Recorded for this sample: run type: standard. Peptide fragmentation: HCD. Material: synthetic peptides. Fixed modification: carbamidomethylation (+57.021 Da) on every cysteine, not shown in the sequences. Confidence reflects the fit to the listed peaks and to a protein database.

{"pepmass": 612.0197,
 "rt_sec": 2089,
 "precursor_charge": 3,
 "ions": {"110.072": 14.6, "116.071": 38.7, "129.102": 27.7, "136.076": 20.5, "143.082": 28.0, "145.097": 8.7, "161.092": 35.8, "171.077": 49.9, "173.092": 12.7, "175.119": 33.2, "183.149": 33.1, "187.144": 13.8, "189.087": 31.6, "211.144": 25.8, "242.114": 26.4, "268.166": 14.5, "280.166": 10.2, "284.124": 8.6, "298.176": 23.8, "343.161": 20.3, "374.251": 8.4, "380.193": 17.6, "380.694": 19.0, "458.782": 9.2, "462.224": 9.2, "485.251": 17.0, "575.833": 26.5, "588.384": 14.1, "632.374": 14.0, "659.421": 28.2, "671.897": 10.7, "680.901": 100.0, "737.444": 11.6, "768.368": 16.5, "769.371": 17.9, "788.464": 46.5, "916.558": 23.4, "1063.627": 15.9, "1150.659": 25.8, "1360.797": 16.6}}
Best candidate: STATLPLSFKEATLAKR
Estimated confidence: 99%
PTMs: none
Elemental formula: C82H140N22O25
Calculated mass: 1833.0360 Da
Backbone bonds with an ion: 12 of 16
Matched peaks:
y1	175.119
y3	374.251
y5	588.384
y6	659.421
y7	788.464
y8	916.558
y8²⁺	458.782
y9	1063.627
y10	1150.659
y10²⁺	575.833
y11²⁺	632.374
y12	1360.797
y12²⁺	680.901
y13²⁺	737.444
b2	189.087
y12-H2O²⁺	671.897
b2-H2O	171.077
b3-H2O	242.114
b4-H2O	343.161
a2	161.092
internal-TA-CO	145.097
internal-TA	173.092
internal-LP-CO	183.149
internal-LP	211.144
internal-PLS-H2O	280.166
internal-PLS	298.176